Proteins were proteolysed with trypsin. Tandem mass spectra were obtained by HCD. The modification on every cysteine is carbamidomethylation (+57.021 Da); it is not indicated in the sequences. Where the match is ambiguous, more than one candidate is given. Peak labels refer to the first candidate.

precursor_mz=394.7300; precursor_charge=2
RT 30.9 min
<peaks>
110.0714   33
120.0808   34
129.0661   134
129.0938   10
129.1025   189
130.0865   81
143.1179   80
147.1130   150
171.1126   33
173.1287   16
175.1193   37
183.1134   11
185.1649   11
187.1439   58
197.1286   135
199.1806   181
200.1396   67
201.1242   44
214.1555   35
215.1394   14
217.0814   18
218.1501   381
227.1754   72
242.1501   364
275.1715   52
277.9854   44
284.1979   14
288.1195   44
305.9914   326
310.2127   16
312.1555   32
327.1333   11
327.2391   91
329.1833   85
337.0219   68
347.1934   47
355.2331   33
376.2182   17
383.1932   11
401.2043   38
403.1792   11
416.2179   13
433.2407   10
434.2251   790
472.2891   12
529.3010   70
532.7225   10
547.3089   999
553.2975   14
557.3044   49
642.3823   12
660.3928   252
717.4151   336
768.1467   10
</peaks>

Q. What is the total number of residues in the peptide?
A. Peptide length = 8 residues.

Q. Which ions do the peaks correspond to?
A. b2 = 129.07, y1-H2O = 129.10, y1-NH3 = 130.09, internal GL-CO = 143.12, y1 = 147.11, internal GL = 171.11, internal LL-CO = 199.18, y2-H2O = 200.14, y2-NH3 = 201.12, a3 = 214.16, internal SQ(deam) = 217.08, y2 = 218.15, internal LL = 227.18, b3 = 242.15, internal GLL = 284.20, internal SQ(deam)A = 288.12, a4 = 327.24, y3-H2O = 329.18, y3 = 347.19, b4 = 355.23, internal LSQ(deam)A = 401.20, y4-H2O = 416.22, y4 = 434.23, y5-H2O = 529.30, y5 = 547.31, b6-H2O = 553.30, y6-H2O = 642.38, y6 = 660.39, y7 = 717.42

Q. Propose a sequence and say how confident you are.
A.
#1 AGLLSQ(deam)AK [99%]

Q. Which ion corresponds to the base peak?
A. The peak at m/z 547.3089 is y5: the last 5 residues (LSQAK), charge 1+.

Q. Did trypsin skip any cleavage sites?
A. Zero.

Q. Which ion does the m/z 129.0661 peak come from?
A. The peak at m/z 129.0661 comes from b2, that is, the first 2 residues (AG), charge 1+.

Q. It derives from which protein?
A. Exosome complex component MTR3 (EXOSC6, Q5RKV6), residues 43 to 50.